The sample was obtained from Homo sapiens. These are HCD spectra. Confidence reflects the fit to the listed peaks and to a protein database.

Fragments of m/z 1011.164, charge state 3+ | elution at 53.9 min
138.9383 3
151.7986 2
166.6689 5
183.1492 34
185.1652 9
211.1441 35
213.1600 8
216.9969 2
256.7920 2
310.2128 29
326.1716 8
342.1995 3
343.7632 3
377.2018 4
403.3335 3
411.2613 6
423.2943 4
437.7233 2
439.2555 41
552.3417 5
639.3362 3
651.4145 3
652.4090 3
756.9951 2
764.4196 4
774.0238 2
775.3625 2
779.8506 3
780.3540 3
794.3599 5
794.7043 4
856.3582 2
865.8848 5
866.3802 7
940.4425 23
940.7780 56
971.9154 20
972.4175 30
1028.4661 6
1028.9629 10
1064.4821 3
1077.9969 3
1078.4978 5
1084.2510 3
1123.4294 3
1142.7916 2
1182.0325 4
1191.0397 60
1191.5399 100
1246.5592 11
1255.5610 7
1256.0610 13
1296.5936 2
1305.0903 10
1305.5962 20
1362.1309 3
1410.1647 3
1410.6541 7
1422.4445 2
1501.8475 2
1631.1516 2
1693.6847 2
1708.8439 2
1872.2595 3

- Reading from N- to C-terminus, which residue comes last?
  Lysine, K.

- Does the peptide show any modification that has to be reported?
  Yes. The peptide carries the following: carbamidomethylation on C20.

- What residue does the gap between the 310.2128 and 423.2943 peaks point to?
  The match is leucine or isoleucine (L/I): gap 113.0815, residue mass 113.0841.

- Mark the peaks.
  y3 at 377.2018, y5 at 639.3362, y8 at 1064.4821, y12++ at 779.8506, y14++ at 865.8848, y16++ at 971.9154, y17++ at 1028.4661, y18++ at 1077.9969, y20++ at 1191.0397, y21++ at 1255.5610, y22++ at 1305.0903, y24++ at 1410.1647, y24+++ at 940.4425, b2 at 213.1600, b3 at 310.2128, b4 at 423.2943, b6 at 651.4145, y20-H2O++ at 1182.0325, y21-H2O++ at 1246.5592, y22-NH3++ at 1296.5936, a2 at 185.1652, int. VEP at 326.1716, int. IVE at 342.1995, int. PIVE at 439.2555, y12++ isotope at 780.3540, y14++ isotope at 866.3802, y24+++ isotope at 940.7780, y16++ isotope at 972.4175, y17++ isotope at 1028.9629, y18++ isotope at 1078.4978, y20++ isotope at 1191.5399, y21++ isotope at 1256.0610, y22++ isotope at 1305.5962

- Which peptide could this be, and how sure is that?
  LVPIVEPEVIPDGDHDLEHC(+57.02)QYVTEK
Chance of being right: 0.99
Competing matches: -